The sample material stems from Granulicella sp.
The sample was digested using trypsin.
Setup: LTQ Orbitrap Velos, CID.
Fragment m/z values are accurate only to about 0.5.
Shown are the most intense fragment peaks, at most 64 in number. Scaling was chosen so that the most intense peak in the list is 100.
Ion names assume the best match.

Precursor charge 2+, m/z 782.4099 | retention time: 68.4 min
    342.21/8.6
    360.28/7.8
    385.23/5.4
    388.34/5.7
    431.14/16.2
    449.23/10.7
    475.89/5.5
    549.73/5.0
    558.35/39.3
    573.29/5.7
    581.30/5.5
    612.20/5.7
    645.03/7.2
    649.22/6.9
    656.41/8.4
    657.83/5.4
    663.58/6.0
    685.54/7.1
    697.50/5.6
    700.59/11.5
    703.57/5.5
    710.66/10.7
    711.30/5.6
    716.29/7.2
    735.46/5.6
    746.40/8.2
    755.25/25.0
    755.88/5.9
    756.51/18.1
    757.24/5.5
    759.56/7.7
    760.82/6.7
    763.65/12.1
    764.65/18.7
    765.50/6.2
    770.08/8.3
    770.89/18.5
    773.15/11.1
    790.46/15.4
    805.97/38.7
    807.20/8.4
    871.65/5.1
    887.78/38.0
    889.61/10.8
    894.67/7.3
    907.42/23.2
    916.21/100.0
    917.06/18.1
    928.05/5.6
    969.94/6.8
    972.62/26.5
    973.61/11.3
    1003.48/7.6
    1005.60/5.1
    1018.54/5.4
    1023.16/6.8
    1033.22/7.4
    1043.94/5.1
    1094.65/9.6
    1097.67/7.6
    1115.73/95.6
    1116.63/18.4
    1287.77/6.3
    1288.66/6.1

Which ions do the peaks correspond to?
388.34: y3
703.57: y6
790.46: y7
889.61: y8
1018.54: y9
1115.73: y10
558.35: y10²⁺
1287.77: y12
449.23: b4
685.54: y6-H2O
871.65: y8-H2O
1097.67: y10-H2O
360.28: b3-H2O
431.14: b4-H2O
756.51: b7-H2O
746.40: a7
1116.63: y10 isotope
1288.66: y12 isotope

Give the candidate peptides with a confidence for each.
EFTAPEVSAMILQK
Conf.: 0.99

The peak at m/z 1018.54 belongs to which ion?
m/z 1018.54 is identified as y9, representing the last 9 residues (EVSAMILQK), charge 1+.

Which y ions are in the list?
y3, y6, y7, y8, y9, y10 and y12.

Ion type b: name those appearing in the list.
b4.

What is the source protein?
Chaperone protein DnaK (dnaK, A0A7W7ZFR0, Granulicella aggregans), residues 106 to 119 (other genes whose proteins hold it: 1).